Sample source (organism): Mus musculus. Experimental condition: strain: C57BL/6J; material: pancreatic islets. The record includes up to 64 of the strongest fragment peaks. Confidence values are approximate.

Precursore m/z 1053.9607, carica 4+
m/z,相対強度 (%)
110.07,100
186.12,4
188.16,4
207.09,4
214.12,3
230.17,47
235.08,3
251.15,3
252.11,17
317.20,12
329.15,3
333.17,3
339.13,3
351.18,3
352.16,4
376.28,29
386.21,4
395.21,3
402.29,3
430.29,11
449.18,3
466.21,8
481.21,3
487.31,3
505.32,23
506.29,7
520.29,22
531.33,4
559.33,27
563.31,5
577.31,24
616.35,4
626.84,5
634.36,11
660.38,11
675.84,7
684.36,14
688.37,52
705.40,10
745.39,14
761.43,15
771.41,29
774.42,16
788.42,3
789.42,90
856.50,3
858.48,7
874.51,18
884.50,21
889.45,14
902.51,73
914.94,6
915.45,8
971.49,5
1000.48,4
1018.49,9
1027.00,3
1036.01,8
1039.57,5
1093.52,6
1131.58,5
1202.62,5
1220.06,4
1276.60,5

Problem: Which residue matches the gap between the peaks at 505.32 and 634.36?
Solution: The residue matching the gap of 129.04 is glutamate (E), residue mass 129.04.

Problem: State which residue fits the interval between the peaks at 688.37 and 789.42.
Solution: A difference of 101.05 is observed; it matches threonine (T), residue mass 101.05.

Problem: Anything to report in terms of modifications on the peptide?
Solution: Yes: a TMT 6/10/11-plex tag on the N-terminus, phosphorylation on S12, phosphorylation on S13, phosphorylation on S27 and a TMT 6/10/11-plex tag on K31.

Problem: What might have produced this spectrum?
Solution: [TMT6plex]-SLEETLHNVDLS[Phospho]S[Phospho]DDELPRDEEALEDS[Phospho]AEEK[TMT6plex] (confident)

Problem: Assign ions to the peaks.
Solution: 110.07 H immonium | 789.42 b5 | 902.51 b6 | 688.37 b4 | 230.17 whole tag | 376.28 y1 | 771.41 b5-H2O | 559.33 b3 | 577.31 b8 2+ | 505.32 y2 | 520.29 b7 2+ | 884.50 b6-H2O | 874.51 a6 | 252.11 int HN | 774.42 y5-H3PO4 | 761.43 a5 | 684.36 b10 2+ | 889.45 y6-H3PO4 | 317.20 b1 | 430.29 b2 | 634.36 y3 | 660.38 a4 | 705.40 y4 | 1018.49 y7-H3PO4 | 915.45 y14-H3PO4 2+ M+1 | 466.21 int HNVD | 1036.01 y16-H3PO4 2+ | 675.84 b10-NH3 2+ | 914.94 y14-H3PO4 2+ | 1093.52 y17-H3PO4 2+ | 1039.57 b7 | 626.84 b9 2+ | 971.49 y15-H3PO4 2+ | 1202.62 y9-H3PO4 | 1131.58 y8-H3PO4 | 531.33 a3 | 186.12 int NV-CO | 616.35 y3-H2O | 214.12 int NV | 487.31 y2-H2O | 402.29 a2 | 251.15 int LH | 351.18 int HNV | 329.15 int NVD